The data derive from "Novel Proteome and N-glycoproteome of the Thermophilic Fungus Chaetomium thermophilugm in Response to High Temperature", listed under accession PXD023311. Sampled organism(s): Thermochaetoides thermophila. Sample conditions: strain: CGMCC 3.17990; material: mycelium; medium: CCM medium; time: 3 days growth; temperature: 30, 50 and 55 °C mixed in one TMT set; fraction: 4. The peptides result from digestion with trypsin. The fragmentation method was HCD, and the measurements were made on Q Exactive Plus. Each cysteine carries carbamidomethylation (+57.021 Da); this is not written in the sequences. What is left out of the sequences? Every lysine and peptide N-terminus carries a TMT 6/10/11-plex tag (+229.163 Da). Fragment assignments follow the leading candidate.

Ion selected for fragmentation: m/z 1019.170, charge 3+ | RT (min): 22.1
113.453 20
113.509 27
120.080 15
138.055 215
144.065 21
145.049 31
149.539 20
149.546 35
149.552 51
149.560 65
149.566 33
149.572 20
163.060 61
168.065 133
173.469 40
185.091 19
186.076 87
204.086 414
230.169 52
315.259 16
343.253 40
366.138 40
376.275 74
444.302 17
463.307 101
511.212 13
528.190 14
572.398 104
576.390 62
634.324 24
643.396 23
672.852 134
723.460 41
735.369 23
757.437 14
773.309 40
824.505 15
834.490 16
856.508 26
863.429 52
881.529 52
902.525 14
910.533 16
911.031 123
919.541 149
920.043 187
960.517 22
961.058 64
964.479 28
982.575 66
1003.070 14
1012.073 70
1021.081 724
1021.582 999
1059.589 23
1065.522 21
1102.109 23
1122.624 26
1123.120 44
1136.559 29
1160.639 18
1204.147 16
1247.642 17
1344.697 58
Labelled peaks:
376.275	y1
463.307	y2
576.390	y3
723.460	y4
824.505	y5
881.529	y6
982.575	y7
343.253	b1
444.302	b2
643.396	b4
757.437	b5
856.508	b6
315.259	a1
138.055	oxonium HexNAc fragment
144.065	oxonium HexNAc fragment
168.065	oxonium HexNAc-2H2O
186.076	oxonium HexNAc-H2O
204.086	oxonium HexNAc
366.138	oxonium HexHexNAc
528.190	oxonium Hex2HexNAc
919.541	Y0++
1021.081	Y1++
1122.624	Y2++
120.080	immonium F
230.169	whole tag
920.043	Y0++ M+1
1021.582	Y1++ M+1
1123.120	Y2++ M+1
Best match: ITQAN[Glycan:HexNAc2Hex5]VTGTFISK via the M+1 peak
Estimated probability: 0.90
PTMs: an N-glycan of composition HexNAc2Hex5 on N5
Elemental formula: C123[13C]8H218N20[15N]2O59
Theoretical neutral mass: 3053.4944 Da
Intensity explained: 73%
Cleavages seen: 11 of 12
Observed mass: 3054.488 Da (M+1 peak)
Stretches of unproven order: Q3-A4